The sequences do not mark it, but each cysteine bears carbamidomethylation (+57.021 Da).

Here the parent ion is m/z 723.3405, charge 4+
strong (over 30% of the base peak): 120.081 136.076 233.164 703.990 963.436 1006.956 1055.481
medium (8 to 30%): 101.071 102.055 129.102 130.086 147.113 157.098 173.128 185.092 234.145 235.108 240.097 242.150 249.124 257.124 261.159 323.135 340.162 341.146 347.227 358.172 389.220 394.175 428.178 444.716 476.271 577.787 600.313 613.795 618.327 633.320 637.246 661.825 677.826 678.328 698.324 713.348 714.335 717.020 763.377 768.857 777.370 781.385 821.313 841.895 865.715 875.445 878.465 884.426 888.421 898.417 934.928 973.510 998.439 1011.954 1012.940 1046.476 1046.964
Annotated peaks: Y immonium (136.076) | y19+++ (703.990) | y19++ (1055.481) | F immonium (120.081) | y18++ (1006.956) | a2 (233.164) | y17++ (963.436) | y12++ (713.348) | b5 (618.327) | y14++ (841.895) | y13++ (777.370) | y1 (147.113) | b5-H2O (600.313) | y1-H2O (129.102) | y2 (234.145) | b6-H2O (763.377) | y19-NH3++ (1046.964) | y10++ (613.795) | y16++ (934.928) | internal-QQ (257.124) | b3 (389.220) | y3 (347.227) | y11++ M+1 (678.328) | E immonium (102.055) | y11++ (677.826) | Q immonium (101.071) | y1-NH3 (130.086) | b2 (261.159) | internal-PS-CO (157.098) | internal-PSGGE (428.178) | y13-NH3++ (768.857) | internal-PS (185.092) | b6 (781.385) | internal-IQ (242.150) | internal-QQT (358.172) | y18-NH3++ (998.439) | internal-QQT-H2O (340.162) | y4 (476.271)
First choice: FIQQTYPSGGEEQAQYCRAAEELSK
Estimated confidence: 99%
Not ruled out: none
PTMs: only the fixed ones
Formula: C124H188N34O44S
Theoretical neutral mass: 2889.3239 Da
Bond coverage: 16 of 24
Observed mass: 2889.333 Da

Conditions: Sampled organism(s): Homo sapiens. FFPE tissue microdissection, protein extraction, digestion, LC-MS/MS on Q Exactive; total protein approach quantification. Enzyme: trypsin. The spectra were recorded with HCD fragmentation.